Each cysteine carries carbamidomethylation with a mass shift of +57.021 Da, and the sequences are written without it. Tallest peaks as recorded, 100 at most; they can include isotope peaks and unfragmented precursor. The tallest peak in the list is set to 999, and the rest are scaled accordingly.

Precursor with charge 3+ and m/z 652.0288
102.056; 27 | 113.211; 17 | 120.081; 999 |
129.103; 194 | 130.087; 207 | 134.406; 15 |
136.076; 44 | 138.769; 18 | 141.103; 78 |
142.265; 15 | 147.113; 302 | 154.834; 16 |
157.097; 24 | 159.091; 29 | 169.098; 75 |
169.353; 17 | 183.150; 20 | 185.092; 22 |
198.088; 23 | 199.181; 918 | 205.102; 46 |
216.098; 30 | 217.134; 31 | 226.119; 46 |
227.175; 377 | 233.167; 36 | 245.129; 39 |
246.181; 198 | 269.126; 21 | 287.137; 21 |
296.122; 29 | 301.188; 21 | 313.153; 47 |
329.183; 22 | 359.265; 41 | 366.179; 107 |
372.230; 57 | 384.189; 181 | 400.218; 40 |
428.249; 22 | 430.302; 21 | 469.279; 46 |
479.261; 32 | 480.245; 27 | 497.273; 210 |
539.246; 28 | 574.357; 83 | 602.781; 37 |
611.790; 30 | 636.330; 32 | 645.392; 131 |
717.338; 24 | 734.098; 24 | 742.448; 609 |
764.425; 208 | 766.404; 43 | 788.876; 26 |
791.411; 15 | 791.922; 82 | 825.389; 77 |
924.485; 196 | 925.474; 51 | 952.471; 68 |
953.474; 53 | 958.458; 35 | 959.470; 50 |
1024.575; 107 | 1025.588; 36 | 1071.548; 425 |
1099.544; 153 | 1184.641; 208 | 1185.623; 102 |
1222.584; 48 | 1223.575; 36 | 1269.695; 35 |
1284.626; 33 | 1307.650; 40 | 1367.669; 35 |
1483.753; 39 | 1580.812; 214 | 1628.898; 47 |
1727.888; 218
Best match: IIFPSEGSVFLPAGSAIVK plus a sodium ion in place of a proton (+21.982 Da), site not determined, probability 0.90
Measured neutral mass: 1953.065 Da
What each peak is:
- F immonium, 120.081
- y1-H2O, 129.103
- y1-NH3, 130.087
- internal-PA-CO, 141.103
- y1, 147.113
- internal-PS-CO, 157.097
- internal-PA, 169.098
- internal-PS, 185.092
- internal-AGS-H2O, 198.088
- a2, 199.181
- internal-AGS, 216.098
- internal-FP-CO, 217.134
- internal-PAG, 226.119
- b2, 227.175
- internal-FP, 245.129
- y2, 246.181
- internal-AGSA, 287.137
- internal-PAGS, 313.153
- internal-GSAI, 329.183
- y3, 359.265
- internal-PAGSA, 384.189
- y4, 430.302
- internal-PAGSAI, 497.273
- y6, 574.357
- y7, 645.392
- y8, 742.448
- a9, 924.485
- b9, 952.471
- b9 isotope, 953.474
- a10, 1071.548
- b10, 1099.544
- y16, 1580.812
- y17, 1727.888

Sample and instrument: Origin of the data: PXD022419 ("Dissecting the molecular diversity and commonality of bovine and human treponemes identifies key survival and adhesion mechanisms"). Recorded for this sample: material: cell pellet. Protein cleavage by trypsin. The experiment used Q Exactive as its mass spectrometer.